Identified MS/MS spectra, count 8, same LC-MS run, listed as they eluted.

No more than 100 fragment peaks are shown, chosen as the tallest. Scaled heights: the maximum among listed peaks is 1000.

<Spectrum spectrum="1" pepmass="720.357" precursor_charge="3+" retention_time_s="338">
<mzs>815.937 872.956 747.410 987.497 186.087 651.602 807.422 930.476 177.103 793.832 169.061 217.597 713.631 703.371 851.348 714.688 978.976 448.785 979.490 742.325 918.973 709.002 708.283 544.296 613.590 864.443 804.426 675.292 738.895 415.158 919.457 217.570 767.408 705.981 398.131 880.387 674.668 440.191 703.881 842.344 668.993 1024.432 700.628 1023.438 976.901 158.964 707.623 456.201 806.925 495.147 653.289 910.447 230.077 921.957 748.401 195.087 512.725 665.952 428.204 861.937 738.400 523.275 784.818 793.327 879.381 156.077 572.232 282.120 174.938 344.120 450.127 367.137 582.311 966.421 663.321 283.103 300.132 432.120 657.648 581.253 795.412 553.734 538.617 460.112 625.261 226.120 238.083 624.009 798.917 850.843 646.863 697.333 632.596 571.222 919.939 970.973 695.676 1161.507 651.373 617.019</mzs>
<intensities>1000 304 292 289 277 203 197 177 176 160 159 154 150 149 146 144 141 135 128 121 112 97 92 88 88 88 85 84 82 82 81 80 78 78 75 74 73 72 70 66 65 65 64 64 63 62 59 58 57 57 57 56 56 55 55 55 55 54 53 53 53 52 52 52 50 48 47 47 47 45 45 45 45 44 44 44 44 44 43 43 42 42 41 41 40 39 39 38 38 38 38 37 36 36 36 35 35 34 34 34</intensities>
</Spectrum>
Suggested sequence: GQNDNPQNNQNKRKPNRH
Assignment confidence: near certain, 99%
Interpreted peaks:
156.08  y1
169.06  b2-NH3
186.09  b2
282.12  b3-H2O
283.10  b3-NH3
300.13  b3
344.12  internal NDN
398.13  b4-NH3
415.16  b4
523.28  y4
651.37  y5
703.37  y11(2+)
714.69  precursor-NH3(3+)
767.41  y12(2+)
807.42  y13-NH3(2+)
815.94  y13(2+)
864.44  y14-NH3(2+)
872.96  y14(2+)
921.96  y15-NH3(2+)
930.48  y15(2+)
978.98  y16-NH3(2+)
987.50  y16(2+)

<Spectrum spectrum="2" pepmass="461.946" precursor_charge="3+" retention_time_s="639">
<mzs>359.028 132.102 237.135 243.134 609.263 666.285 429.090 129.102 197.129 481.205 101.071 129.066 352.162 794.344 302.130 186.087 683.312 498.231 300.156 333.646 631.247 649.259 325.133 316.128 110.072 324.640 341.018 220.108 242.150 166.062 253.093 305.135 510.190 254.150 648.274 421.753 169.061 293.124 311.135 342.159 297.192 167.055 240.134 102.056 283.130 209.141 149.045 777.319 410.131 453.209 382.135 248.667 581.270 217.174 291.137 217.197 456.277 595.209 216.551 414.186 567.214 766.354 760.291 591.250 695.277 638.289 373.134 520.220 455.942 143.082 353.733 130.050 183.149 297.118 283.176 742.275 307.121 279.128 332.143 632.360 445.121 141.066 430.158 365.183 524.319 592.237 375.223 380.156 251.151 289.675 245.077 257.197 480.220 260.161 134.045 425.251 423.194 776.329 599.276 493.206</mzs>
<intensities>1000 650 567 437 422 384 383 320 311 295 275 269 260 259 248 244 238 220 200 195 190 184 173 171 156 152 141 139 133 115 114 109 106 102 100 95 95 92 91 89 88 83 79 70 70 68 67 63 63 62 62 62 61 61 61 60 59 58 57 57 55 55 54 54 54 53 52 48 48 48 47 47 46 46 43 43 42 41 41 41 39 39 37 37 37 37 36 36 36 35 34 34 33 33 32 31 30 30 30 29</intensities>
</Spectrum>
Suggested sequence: EKKGVPLEKKLD
Assignment confidence: very likely, 85%
Interpreted peaks:
102.06  a1
134.05  y1
240.13  b2-H2O
375.22  y3
421.75  y7(2+)
425.25  b4-H2O
455.94  precursor-H2O(3+)
456.28  precursor-NH3(3+)
524.32  b5-H2O
632.36  y5

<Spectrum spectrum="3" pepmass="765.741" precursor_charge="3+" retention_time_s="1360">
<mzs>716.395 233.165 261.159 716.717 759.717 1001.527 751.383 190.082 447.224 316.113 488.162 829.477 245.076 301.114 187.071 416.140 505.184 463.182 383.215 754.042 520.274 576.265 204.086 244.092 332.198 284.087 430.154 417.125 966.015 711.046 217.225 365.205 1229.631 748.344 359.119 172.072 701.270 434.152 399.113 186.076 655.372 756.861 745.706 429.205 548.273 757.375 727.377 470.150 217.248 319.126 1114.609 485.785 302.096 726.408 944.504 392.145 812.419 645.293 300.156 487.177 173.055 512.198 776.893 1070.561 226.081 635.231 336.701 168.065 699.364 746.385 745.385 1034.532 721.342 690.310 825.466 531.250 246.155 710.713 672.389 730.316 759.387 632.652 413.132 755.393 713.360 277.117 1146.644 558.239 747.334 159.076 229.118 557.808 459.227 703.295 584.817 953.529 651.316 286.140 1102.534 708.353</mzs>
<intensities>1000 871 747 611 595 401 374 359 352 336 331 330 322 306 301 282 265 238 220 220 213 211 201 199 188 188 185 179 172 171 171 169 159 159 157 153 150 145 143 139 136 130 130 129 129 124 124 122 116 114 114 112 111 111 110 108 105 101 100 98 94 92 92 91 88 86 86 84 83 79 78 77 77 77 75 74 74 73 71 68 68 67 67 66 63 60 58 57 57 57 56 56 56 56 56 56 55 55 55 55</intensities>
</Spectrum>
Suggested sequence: RAHPSKEQYVEQVAPPRRF
Assignment confidence: very likely, 90%
Interpreted peaks:
336.70  y5(2+)
365.21  b3
459.23  b8-NH3(2+)
485.79  y8(2+)
655.37  y5-NH3
672.39  y5
726.41  y6-NH3
745.39  y12(2+)
776.89  b13(2+)
812.42  b14(2+)
825.47  y7-NH3
953.53  y8-NH3
966.02  y16(2+)
1034.53  y17(2+)

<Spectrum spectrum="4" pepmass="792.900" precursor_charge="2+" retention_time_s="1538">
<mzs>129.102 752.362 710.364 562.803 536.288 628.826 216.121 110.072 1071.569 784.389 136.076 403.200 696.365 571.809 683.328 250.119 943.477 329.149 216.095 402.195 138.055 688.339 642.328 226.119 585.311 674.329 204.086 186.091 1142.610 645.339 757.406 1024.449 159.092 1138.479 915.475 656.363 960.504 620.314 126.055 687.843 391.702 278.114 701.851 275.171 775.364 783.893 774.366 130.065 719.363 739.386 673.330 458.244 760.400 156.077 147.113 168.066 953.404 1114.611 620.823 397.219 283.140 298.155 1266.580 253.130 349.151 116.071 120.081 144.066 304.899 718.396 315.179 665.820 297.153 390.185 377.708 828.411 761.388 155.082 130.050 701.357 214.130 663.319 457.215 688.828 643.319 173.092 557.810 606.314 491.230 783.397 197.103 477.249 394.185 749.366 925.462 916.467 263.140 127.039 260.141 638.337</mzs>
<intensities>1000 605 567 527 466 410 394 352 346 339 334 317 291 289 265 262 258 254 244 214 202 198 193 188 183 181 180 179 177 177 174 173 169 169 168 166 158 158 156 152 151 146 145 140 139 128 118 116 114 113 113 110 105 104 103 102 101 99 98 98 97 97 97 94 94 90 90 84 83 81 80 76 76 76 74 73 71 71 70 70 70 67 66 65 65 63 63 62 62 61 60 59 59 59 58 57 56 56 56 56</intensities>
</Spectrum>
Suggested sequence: GRENKATWKANYF
Assignment confidence: near certain, 99%
Interpreted peaks:
120.08  imm F
136.08  imm Y
159.09  imm W
197.10  b2-NH3
214.13  b2
315.18  a3
329.15  y2
349.15  internal ANY
457.22  b4
477.25  internal KANY
536.29  b9(2+)
562.80  b10-H2O(2+)
571.81  b10(2+)
585.31  b5
620.31  b11-NH3(2+)
628.83  b11(2+)
638.34  b6-H2O
642.33  y5
701.36  b12-H2O(2+)
701.85  b12-NH3(2+)
710.36  b12(2+)
739.39  b7-H2O
757.41  b7
783.89  precursor-H2O(2+)
784.39  precursor-NH3(2+)
828.41  y6
925.46  b8-H2O
943.48  b8
1071.57  b9
1114.61  a10
1142.61  b10

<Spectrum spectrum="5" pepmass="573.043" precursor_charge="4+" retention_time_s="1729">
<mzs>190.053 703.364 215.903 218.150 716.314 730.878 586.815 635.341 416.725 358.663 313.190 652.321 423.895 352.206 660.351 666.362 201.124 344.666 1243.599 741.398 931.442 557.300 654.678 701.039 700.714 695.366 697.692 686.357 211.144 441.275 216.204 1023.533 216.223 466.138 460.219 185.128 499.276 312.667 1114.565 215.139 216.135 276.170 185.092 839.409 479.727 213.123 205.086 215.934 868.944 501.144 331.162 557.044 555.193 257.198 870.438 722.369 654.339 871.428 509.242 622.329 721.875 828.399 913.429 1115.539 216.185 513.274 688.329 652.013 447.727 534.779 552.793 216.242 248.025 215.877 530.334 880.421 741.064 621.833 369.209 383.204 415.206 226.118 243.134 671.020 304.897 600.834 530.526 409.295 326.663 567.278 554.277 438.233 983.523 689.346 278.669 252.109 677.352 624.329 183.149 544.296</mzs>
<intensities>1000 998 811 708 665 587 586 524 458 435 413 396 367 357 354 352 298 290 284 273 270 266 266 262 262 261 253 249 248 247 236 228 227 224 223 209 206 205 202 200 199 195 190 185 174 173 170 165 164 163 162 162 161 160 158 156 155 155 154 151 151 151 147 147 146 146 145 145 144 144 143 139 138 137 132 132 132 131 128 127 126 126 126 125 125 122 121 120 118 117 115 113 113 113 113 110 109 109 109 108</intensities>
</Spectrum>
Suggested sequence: (ac)-M(ox)FKNHLEMIGRNETPSKKA
Assignment confidence: very likely, 90%
Interpreted peaks:
190.05  b1
201.12  y2-NH3
218.15  y2
313.19  internal PSK
358.66  b5(2+)
415.21  b6(2+)
479.73  b7(2+)
530.33  y5
544.30  y10(2+)
557.04  precursor-CH4SO(4+)
557.30  precursor-CH4SO(4+) iso1
600.83  y11(2+)
652.32  b5-CH4SO
666.36  y12(2+)
688.33  a5
700.71  y18(3+)
716.31  b5
721.88  y13-H2O(2+)
722.37  y13-NH3(2+)
730.88  y13(2+)
880.42  b14(2+)

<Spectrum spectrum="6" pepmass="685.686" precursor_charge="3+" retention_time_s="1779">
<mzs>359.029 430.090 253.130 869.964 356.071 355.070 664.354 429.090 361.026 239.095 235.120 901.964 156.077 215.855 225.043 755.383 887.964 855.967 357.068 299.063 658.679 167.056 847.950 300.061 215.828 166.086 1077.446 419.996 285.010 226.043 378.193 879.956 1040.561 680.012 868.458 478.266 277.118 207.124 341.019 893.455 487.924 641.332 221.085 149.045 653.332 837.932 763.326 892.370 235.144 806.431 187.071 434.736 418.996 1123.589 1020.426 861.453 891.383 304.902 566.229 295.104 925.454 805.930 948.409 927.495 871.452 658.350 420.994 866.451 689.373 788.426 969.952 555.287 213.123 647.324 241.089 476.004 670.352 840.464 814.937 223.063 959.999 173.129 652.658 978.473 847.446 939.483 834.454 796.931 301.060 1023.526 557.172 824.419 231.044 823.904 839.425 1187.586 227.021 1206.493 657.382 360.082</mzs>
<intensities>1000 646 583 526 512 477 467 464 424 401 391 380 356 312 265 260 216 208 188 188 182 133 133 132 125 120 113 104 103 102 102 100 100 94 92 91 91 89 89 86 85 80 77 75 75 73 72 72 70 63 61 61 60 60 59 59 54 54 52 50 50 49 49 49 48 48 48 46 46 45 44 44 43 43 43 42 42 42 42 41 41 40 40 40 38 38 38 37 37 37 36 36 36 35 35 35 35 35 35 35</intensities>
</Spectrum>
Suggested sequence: REQLNNLM(ox)TTLRSTQPH
Assignment confidence: near certain, 99%
Interpreted peaks:
156.08  y1
235.12  y2-H2O
253.13  y2
378.19  b6(2+)
434.74  b7(2+)
641.33  b5
664.35  precursor-CH4SO(3+)
680.01  precursor-NH3(3+)
755.38  b6
837.93  b14(2+)
840.46  a7
868.46  b7
893.46  b15-NH3(2+)
901.96  b15(2+)
1023.53  y9-NH3
1040.56  y9
1123.59  y10-CH4SO
1187.59  y10

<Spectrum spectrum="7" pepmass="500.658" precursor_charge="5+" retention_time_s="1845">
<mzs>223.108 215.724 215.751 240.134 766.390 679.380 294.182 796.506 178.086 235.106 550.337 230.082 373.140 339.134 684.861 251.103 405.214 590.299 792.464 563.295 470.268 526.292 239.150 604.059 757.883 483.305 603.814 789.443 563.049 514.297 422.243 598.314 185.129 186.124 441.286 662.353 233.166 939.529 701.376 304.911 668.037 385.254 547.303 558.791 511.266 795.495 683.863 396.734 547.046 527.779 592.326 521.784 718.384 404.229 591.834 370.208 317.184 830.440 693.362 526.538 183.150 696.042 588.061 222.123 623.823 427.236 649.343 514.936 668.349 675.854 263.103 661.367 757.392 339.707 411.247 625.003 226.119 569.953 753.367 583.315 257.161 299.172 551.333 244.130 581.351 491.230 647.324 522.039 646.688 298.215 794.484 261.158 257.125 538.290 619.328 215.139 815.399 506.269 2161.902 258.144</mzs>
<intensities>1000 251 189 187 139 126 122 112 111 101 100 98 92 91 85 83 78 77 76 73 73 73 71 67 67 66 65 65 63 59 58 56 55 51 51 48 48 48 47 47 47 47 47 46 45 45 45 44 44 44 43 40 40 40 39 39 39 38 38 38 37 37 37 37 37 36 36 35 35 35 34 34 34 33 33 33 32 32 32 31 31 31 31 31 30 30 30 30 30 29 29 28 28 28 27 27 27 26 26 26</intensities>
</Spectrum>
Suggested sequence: SYM(ox)TKNVKYADKDFLEKQKF
Assignment confidence: near certain, 99%
Interpreted peaks:
223.11  a2
251.10  b2
294.18  y2
385.25  internal KQK
396.73  y6(2+)
404.23  y3-H2O
405.21  y3-NH3
422.24  y3
470.27  y7(2+)
491.23  internal M(ox)TKN
511.27  y12(3+)
514.30  internal EKQK
527.78  y8(2+)
550.34  y4
583.32  y9-NH3(2+)
591.83  y9(2+)
625.00  y15(3+)
649.34  y10(2+)
661.37  y5-H2O
662.35  y5-NH3
675.85  y11-H2O(2+)
679.38  y5
684.86  y11(2+)
701.38  y17(3+)
757.39  y12-H2O(2+)
757.88  y12-NH3(2+)
766.39  y12(2+)
792.46  y6
830.44  y13(2+)
939.53  y7

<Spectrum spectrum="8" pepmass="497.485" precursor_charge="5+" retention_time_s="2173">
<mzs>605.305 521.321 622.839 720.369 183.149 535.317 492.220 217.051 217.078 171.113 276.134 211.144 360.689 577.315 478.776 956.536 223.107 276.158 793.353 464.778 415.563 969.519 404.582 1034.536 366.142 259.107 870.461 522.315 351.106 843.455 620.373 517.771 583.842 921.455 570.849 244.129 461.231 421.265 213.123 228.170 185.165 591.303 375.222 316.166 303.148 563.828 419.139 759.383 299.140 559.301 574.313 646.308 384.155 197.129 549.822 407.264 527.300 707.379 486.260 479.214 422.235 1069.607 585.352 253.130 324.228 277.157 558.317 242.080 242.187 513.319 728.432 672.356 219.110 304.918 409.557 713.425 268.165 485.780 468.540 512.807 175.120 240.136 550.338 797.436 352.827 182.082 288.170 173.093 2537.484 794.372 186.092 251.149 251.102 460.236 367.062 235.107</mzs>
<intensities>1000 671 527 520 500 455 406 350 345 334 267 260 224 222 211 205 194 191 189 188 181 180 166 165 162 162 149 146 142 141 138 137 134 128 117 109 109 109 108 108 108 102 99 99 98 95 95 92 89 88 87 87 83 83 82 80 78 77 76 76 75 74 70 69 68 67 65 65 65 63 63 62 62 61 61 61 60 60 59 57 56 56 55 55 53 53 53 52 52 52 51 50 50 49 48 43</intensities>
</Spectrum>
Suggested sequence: AVIDKEKKDVIPILKSDSEVKE
Assignment confidence: very likely, 90%
Interpreted peaks:
171.11  b2
276.16  y2
375.22  y3
415.56  y11(3+)
461.23  y8(2+)
486.26  y4-H2O
517.77  y9(2+)
563.83  b10(2+)
574.31  y10(2+)
591.30  y5
620.37  b11(2+)
622.84  y11(2+)
793.35  y7
921.46  y8
1034.54  y9

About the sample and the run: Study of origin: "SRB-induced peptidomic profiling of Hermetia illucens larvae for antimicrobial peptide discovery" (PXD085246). The sample derives from Hermetia illucens. The study looks for antimicrobial peptides that black soldier fly larvae make when challenged with the sulfate-reducing bacterium Desulfovibrio vulgaris. Fifth-instar larvae injected with D. vulgaris were compared with untreated control larvae by peptidomics, and upregulated peptides were screened as antimicrobial candidates. Sample conditions: material: whole larvae; time: fifth-instar larvae, 24 h after challenge; treatment: untreated control; extract: 8 M urea lysate, ultrafiltration filtrate (peptides). A protease was not used on the sample before the peptides were measured. Instrument used: Q Exactive HF-X. Fragmentation used: HCD.